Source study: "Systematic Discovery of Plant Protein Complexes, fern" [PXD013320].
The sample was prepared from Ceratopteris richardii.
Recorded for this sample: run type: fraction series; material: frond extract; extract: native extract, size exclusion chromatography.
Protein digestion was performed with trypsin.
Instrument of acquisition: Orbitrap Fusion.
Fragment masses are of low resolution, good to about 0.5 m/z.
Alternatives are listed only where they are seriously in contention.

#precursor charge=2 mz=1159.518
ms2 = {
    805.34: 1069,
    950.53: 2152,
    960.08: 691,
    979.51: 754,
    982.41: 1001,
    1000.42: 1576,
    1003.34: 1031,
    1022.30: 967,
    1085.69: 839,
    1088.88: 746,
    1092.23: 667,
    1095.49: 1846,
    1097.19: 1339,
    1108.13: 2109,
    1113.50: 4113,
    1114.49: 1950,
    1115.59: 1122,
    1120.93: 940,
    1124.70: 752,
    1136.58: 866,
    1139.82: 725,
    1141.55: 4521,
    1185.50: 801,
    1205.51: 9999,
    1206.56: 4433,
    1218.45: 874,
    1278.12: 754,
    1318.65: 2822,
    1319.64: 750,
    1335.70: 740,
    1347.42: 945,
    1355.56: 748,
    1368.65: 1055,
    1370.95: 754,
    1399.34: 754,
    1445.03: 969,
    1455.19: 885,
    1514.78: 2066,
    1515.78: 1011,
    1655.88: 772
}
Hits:
* SAADSEQDPVLPSASAEGTNEDK (probable)
Formula: C93H148N26O43
Theoretical neutral mass: 2317.0194 Da
Share of listed intensity explained: 58%
Bonds covered: 5 of 22
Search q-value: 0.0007
Protein's organism: Ceratopteris richardii
Precursor neutral mass: 2317.021 Da
Peak labels: {"y9": 950.53, "b10-H2O": 982.41, "b10": 1000.42, "y10-H2O": 1003.34, "b11-H2O": 1095.49, "b11": 1113.50, "b11 13C": 1114.49, "y12": 1205.51, "y12 13C": 1206.56, "y13": 1318.65, "y13 13C": 1319.64, "b14": 1368.65, "y15": 1514.78, "y15 13C": 1515.78, "b17": 1655.88}